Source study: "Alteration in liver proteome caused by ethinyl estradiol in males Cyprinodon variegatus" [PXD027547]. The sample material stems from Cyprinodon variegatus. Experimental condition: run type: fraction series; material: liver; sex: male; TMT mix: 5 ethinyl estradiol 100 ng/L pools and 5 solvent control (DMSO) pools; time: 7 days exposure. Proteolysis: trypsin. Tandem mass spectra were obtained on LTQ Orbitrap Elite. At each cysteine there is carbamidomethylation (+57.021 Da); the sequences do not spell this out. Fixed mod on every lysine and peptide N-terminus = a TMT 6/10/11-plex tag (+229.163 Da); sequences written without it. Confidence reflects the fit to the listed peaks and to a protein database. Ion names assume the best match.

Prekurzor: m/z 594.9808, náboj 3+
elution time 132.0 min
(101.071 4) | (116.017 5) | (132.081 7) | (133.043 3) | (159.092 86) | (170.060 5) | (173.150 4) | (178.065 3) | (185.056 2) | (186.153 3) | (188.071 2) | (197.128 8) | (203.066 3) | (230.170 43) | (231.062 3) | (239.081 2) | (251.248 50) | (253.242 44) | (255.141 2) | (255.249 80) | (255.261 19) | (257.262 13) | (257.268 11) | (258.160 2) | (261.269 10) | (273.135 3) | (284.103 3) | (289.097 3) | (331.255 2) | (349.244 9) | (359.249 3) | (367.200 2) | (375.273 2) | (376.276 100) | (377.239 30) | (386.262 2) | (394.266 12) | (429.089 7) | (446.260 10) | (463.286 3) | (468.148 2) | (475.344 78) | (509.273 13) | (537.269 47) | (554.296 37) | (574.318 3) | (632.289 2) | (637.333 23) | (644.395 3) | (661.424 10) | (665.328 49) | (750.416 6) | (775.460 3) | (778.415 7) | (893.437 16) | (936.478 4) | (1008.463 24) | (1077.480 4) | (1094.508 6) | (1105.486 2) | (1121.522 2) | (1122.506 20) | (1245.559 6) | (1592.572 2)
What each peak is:
y1 +K 376.28
y2 +V 475.34
y3 +W 661.42
y4 +N 775.46
b1 +F 377.24
b2 +C 537.27
b3 +Q 665.33
b4 +L 778.42
b5 +D 893.44
b6 +D 1008.46
b7 +N 1122.51
y1-NH3 359.25
y3-NH3 644.40
b7-NH3 1105.49
a1 349.24
a2 509.27
a3 637.33
a4 750.42
a7 1094.51
DD-CO internal 203.07
DD internal 231.06
CQ internal 289.10
imm. Q 101.07
imm. C(cam) 133.04
imm. W 159.09
whole tag 230.17
Assignment: FCQLDDNWVK - confident, 99%
Modified residues: only the fixed ones
Monoisotopic mass: 1781.9176 Da
Matched intensity: 61%
Backbone bonds with an ion: 9 of 9
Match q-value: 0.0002
Neutral mass: 1781.921 Da